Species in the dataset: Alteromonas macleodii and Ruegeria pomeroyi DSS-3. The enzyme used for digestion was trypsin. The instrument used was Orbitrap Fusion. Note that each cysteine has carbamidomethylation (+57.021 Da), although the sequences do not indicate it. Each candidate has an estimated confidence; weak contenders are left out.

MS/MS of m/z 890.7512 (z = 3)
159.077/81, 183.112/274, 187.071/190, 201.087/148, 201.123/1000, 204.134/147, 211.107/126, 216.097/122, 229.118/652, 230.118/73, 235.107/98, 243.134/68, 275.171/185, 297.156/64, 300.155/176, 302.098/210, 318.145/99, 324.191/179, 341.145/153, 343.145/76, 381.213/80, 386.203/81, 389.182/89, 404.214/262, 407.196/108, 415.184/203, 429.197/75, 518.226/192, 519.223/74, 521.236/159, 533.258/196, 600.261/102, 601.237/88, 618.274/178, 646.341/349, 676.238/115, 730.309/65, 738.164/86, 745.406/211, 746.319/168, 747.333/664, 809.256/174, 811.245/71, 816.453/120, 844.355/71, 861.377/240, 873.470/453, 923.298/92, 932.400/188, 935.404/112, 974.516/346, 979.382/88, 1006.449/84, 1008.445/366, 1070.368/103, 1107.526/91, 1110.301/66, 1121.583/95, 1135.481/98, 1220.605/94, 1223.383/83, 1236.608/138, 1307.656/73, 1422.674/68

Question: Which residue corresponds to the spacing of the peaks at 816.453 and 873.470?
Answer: Delta = 57.017; match: glycine (G) (residue mass 57.021).

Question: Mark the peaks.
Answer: 204.134 (y2) | 275.171 (y3) | 404.214 (y4) | 533.258 (y5) | 646.341 (y6) | 745.406 (y7) | 816.453 (y8) | 873.470 (y9) | 974.516 (y10) | 1121.583 (y11) | 1236.608 (y12) | 1307.656 (y13) | 1422.674 (y14) | 618.274 (b6) | 935.404 (b9) | 1006.449 (b10) | 1135.481 (b11) | 386.203 (y4-H2O) | 297.156 (b3-H2O) | 600.261 (b6-H2O) | 300.155 (int LDA) | 302.098 (int DAD) | 318.145 (int PGY) | 389.182 (int PGYA) | 415.184 (int LDAD) | 429.197 (int AELD) | 518.226 (int PGYAE)

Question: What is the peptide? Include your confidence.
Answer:
1. VSQSDTPGYAELDADFTGAVLEEAGK [almost certain, 99%]

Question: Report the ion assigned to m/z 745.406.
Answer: Identity of m/z 745.406: y7 - the last 7 residues (VLEEAGK), charge 1+.